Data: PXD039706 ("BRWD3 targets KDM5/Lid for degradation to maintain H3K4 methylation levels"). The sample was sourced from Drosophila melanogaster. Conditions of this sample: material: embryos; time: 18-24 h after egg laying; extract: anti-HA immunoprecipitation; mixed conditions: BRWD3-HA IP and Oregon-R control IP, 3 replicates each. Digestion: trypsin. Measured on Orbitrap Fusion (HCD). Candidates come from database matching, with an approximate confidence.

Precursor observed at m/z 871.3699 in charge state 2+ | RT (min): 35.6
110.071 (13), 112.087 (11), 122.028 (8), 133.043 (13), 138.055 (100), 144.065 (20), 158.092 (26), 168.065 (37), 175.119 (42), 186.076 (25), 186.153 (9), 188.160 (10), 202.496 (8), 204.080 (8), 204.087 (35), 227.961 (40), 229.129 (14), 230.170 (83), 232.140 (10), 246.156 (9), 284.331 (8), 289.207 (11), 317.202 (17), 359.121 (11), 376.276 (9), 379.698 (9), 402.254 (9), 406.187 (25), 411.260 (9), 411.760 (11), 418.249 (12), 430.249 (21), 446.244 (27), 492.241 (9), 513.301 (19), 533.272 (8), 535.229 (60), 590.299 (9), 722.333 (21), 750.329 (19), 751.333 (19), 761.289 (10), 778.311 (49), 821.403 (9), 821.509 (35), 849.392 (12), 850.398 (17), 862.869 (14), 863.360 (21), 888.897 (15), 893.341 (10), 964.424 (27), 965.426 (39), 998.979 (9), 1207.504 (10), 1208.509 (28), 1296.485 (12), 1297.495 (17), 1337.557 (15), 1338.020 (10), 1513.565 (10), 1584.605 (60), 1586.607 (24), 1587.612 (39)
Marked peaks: 230.170 [whole tag], 535.229 [y4], 778.311 [y6], 175.119 [y1], 446.244 [b2], 964.424 [b7], 158.092 [y1-NH3], 406.187 [y3], 722.333 [a5], 750.329 [b5], 1297.495 [y11 13C], 317.202 [b1], 229.129 [y2-NH3], 133.043 [imm C(cam)], 1296.485 [y11], 418.249 [a2], 849.392 [b6], 112.087 [imm R-NH3], 289.207 [a1], 359.121 [DQD internal], 893.341 [y7], 1207.504 [b9], 761.289 [y6-NH3], 590.299 [b4], 246.156 [y2], 821.403 [a6], 533.272 [b3]
Candidate: (tmt)-SESGC(cam)VDQDEC(cam)AR [very high, 99%]
Modified residues: a TMT 6/10/11-plex tag on the N-terminus, carbamidomethylation on C5 and carbamidomethylation on C11 | Elemental formula: C63[13C]4H109N20[15N]O29S2 | Mass error: +0.4 ppm | Explained intensity: 42% | Bond coverage: 11 of 12 | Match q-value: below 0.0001 | Residues the ladder does not order: Q8-D9